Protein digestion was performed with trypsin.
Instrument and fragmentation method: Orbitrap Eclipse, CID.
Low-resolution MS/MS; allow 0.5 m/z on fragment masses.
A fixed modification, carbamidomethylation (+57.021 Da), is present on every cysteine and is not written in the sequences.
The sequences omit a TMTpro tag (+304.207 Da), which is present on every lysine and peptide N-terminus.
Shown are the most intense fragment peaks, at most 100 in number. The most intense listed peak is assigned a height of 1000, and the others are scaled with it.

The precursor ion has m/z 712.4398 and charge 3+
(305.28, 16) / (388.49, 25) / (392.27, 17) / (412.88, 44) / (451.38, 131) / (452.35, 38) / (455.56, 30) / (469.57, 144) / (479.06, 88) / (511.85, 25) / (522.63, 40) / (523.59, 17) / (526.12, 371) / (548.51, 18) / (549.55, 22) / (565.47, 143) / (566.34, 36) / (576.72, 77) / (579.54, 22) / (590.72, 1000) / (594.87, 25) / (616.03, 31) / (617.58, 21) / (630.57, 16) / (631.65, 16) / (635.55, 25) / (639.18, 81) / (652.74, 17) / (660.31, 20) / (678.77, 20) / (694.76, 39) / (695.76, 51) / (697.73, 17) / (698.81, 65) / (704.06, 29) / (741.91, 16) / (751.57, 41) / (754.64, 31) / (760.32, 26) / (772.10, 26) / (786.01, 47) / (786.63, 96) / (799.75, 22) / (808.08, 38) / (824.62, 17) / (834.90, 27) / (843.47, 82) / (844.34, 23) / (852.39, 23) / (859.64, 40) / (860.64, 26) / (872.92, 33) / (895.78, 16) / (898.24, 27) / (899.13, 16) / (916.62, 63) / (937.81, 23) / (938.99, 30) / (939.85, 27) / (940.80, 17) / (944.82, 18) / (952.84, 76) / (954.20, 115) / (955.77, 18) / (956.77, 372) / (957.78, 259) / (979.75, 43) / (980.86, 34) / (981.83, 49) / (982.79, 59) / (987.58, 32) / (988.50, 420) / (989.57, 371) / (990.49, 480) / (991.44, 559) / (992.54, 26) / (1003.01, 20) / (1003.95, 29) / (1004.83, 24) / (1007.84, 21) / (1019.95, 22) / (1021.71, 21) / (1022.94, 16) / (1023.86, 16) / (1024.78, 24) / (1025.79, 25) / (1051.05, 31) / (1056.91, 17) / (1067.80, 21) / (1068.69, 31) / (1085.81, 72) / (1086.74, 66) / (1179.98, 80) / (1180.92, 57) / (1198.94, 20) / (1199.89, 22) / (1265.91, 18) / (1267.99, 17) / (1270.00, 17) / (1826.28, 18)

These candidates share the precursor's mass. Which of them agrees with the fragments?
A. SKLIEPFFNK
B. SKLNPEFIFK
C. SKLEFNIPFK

(A)
Matched b and y ions by option: 20 for A, 12 for B and 11 for C.

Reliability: high
Marked peaks:
- y1, 451.38
- y1 isotope, 452.35
- b3++, 469.57
- y5++, 479.06
- b4++, 526.12
- y2, 565.47
- y2 isotope, 566.34
- b5++, 590.72
- b6++, 639.18
- b9++, 843.47
- y4, 859.64
- y4 isotope, 860.64
- y9++, 872.92
- b3, 937.81
- y5, 956.77
- y5 isotope, 957.78
- y6-H2O, 1067.80
- y6, 1085.81
- b5, 1179.98
- b5 isotope, 1180.92
- y7, 1198.94